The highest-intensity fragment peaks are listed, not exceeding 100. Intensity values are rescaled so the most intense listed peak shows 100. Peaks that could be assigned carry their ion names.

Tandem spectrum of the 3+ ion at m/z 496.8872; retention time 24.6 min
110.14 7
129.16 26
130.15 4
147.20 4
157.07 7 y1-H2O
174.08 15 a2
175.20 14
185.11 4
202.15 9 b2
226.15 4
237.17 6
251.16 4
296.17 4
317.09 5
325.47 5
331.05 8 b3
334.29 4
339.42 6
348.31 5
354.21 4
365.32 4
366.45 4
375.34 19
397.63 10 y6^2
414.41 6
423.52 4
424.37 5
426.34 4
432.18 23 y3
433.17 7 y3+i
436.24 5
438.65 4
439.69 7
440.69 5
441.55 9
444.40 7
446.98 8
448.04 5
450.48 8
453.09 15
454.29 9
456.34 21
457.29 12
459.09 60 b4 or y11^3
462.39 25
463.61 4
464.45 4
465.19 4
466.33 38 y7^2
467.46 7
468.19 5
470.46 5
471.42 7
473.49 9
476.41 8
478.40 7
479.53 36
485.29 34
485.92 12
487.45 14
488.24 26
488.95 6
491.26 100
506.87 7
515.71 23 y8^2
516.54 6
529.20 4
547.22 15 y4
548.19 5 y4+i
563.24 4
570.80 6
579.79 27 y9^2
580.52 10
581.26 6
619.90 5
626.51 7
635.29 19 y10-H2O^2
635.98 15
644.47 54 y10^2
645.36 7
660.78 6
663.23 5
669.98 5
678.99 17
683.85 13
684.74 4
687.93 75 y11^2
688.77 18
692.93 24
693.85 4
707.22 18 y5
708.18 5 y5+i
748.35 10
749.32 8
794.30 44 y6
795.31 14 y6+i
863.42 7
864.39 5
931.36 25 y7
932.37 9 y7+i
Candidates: {"NSEKVHSC[Carbamidomethyl]DQER": "99%"}
PTMs: carbamidomethylation on C8 | Molecular formula: C57H93N21O24S | Calculated mass: 1487.6423 Da | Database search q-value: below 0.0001 | Source protein: SPARC-related modular calcium-binding protein 1 (Smoc1, Q8BLY1) | Protein's organism: Mus musculus | Precursor neutral mass: 1487.640 Da

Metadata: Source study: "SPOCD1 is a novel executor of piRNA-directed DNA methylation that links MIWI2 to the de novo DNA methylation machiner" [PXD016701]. The sample was obtained from Mus musculus. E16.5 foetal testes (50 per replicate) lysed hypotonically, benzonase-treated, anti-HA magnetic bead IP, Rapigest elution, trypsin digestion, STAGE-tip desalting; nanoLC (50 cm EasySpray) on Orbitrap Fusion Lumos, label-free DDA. The sample: material: foetal testis; time: embryonic day 16.5; genotype: wild type; treatment: benzonase; extract: anti-HA immunoprecipitation. Digestion enzyme: trypsin. Spectra were recorded on Orbitrap Fusion Lumos using HCD fragmentation. Fragment m/z values are accurate only to about 0.5.